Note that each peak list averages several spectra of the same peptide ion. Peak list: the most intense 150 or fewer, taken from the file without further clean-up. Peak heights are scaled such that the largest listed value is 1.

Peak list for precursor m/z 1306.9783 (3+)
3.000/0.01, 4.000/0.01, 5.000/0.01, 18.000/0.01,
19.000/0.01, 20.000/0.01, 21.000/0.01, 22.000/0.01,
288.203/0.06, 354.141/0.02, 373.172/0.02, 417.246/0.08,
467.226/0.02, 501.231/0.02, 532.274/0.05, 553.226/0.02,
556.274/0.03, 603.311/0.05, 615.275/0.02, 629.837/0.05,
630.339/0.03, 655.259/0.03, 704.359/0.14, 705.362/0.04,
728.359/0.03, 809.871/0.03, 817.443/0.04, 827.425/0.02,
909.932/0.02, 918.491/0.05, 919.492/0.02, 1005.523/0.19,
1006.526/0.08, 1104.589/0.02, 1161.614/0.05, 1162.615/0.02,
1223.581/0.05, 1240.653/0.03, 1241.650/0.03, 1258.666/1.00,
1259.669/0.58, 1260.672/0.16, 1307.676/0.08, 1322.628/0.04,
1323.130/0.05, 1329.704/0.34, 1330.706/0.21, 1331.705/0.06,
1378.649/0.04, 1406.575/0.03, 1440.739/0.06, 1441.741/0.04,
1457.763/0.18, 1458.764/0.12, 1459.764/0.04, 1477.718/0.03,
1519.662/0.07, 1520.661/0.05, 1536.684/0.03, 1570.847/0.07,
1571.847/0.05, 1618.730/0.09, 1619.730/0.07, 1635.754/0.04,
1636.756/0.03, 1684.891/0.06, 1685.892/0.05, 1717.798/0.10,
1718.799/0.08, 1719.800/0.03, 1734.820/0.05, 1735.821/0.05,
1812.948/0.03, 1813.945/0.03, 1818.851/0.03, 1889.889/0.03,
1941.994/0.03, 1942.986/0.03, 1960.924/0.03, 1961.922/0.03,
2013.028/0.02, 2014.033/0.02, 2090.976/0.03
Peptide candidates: {"QEPTDTPVSHDDTIVVTAAEQNLQAPGVSTITADEIR": 0.99}
Modified residues: none | Organism: Escherichia coli
Peak annotations:
y2	288.203
internal-TAAE	373.172
y3	417.246
y4	532.274
b5-H2O	553.226
y5	603.311
y12²⁺	629.837
y12²⁺ 13C	630.339
b6-NH3	655.259
y6	704.359
y6 13C	705.362
b15-NH3²⁺	809.871
y7	817.443
b17-NH3²⁺	909.932
y8	918.491
y8 13C	919.492
y9	1005.523
y9 13C	1006.526
y10	1104.589
y11	1161.614
y11 13C	1162.615
y12-H2O	1240.653
y12-H2O 13C	1241.650
y12	1258.666
y12 13C	1259.669
y12 13C2	1260.672
b25-NH3²⁺	1322.628
b25-NH3²⁺ 13C	1323.130
y13	1329.704
y13 13C	1330.706
y13 13C2	1331.705
b13-NH3	1406.575
y14-NH3	1440.739
y14-NH3 13C	1441.741
y14	1457.763
y14 13C	1458.764
y14 13C2	1459.764
b14-NH3	1519.662
b14-NH3 13C	1520.661
b14	1536.684
y15	1570.847
y15 13C	1571.847
b15-NH3	1618.730
b15-NH3 13C	1619.730
b15	1635.754
b15 13C	1636.756
y16	1684.891
y16 13C	1685.892
b16-NH3	1717.798
b16-NH3 13C	1718.799
b16-NH3 13C2	1719.800
b16	1734.820
b16 13C	1735.821
y17	1812.948
y17 13C	1813.945
b17-NH3	1818.851
b18-NH3	1889.889
y18	1941.994
y18 13C	1942.986
b19-NH3	1960.924
b19-NH3 13C	1961.922
y19	2013.028
y19 13C	2014.033

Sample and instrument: Species of origin: Escherichia coli. The fragments were produced by HCD.